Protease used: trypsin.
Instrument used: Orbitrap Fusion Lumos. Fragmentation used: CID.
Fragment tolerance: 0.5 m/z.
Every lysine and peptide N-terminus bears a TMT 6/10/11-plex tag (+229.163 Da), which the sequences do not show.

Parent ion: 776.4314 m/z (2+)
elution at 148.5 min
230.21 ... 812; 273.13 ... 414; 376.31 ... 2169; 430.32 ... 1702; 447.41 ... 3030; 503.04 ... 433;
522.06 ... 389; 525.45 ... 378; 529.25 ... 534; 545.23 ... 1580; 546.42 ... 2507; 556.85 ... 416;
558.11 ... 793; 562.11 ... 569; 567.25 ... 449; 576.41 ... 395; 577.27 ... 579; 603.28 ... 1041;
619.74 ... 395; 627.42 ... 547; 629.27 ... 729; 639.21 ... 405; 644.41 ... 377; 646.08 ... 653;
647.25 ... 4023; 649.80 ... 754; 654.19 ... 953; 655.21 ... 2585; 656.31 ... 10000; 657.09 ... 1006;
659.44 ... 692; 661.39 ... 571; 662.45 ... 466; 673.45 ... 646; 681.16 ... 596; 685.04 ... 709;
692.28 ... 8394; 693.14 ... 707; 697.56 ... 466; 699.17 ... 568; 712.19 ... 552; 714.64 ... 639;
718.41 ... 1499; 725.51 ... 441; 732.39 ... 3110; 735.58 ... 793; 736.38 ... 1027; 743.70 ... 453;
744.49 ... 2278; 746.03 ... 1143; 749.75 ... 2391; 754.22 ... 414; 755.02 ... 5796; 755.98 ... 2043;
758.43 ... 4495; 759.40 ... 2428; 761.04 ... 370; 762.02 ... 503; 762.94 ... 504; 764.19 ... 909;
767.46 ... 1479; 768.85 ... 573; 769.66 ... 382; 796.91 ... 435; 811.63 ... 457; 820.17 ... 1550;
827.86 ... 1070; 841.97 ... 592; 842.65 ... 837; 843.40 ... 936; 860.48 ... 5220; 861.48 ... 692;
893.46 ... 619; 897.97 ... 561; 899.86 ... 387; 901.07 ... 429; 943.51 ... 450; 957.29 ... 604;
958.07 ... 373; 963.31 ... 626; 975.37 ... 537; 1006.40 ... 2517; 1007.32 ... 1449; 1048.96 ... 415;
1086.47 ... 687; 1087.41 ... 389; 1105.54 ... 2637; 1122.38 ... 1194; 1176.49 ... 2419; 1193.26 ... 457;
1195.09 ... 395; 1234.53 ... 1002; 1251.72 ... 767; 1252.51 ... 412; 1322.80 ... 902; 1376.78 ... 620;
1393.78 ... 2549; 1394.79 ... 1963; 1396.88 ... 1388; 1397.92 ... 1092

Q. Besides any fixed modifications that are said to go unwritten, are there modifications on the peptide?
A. Nope.

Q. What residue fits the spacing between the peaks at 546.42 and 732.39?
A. The match is tryptophan (W): gap 185.97, residue mass 186.08.

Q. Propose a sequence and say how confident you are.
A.
- AEFDQWVAK, confident, 99%

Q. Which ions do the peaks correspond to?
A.
- 692.28: b4
- 860.48: y5
- 732.39: y4
- 447.41: y2
- 1105.54: b7
- 1006.40: b6
- 546.42: y3
- 1176.49: b8
- 376.31: y1
- 430.32: b2 or y2-NH3
- 820.17: b5
- 767.46: prec-H2O^2
- 1007.32: b6 M+1
- 1122.38: y7
- 1234.53: y8-NH3
- 843.40: y5-NH3
- 1251.72: y8
- 693.14: b4 M+1
- 861.48: y5 M+1
- 577.27: b3
- 975.37: y6
- 529.25: y3-NH3
- 273.13: a1

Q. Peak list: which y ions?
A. y1, y2, y3, y4, y5, y6, y7 and y8.

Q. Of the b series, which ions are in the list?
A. b3, b4, b5, b6, b7 and b8.

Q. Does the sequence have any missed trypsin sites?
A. None present.

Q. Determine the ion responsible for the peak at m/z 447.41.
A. That's y2 at m/z 447.41, in other words the last 2 residues (AK), charge 1+.